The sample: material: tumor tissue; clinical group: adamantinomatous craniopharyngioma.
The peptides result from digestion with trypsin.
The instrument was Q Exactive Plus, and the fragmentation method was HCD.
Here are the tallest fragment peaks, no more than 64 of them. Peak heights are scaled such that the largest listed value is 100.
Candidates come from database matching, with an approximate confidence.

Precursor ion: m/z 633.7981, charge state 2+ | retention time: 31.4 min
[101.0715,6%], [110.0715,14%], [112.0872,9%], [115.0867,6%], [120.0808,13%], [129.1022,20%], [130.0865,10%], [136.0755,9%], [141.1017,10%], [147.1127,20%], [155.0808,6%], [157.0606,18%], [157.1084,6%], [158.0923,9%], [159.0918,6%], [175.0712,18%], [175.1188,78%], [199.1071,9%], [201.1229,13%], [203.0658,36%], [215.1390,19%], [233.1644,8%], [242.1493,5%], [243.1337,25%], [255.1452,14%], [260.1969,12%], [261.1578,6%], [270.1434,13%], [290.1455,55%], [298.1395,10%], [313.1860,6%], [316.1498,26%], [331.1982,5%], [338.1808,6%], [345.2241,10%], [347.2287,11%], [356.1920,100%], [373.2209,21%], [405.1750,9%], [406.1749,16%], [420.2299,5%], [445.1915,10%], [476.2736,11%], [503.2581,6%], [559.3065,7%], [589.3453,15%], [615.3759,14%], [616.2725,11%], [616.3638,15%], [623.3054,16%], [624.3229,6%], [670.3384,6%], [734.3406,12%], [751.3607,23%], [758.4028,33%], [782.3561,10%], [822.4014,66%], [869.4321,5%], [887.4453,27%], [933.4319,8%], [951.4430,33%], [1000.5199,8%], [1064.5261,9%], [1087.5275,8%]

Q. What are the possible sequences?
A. SDLEAQM[+15.9949]ESLK [99%]

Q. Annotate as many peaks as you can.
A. 101.0715 is immonium Q; 129.1022 is y1-H2O; 130.0865 is y1-NH3; 147.1127 is y1; 175.0712 is a2; 203.0658 is b2; 260.1969 is y2; 298.1395 is b3-H2O; 316.1498 is b3; 347.2287 is y3; 445.1915 is b4; 476.2736 is y4; 559.3065 is y5-CH4SO; 623.3054 is y5; 734.3406 is y6-NH3; 751.3607 is y6; 758.4028 is y7-CH4SO; 822.4014 is y7; 887.4453 is y8-CH4SO; 933.4319 is y8-H2O; 951.4430 is y8; 1064.5261 is y9

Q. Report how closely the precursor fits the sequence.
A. From the calculated m/z, 633.7977, an error of +0.6 ppm follows.

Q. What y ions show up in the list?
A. y1, y2, y3, y4, y5, y6, y7, y8 and y9.

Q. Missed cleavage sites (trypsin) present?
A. Count: 0.

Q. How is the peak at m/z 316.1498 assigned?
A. m/z 316.1498: b3, the first 3 residues (SDL), charge 1+.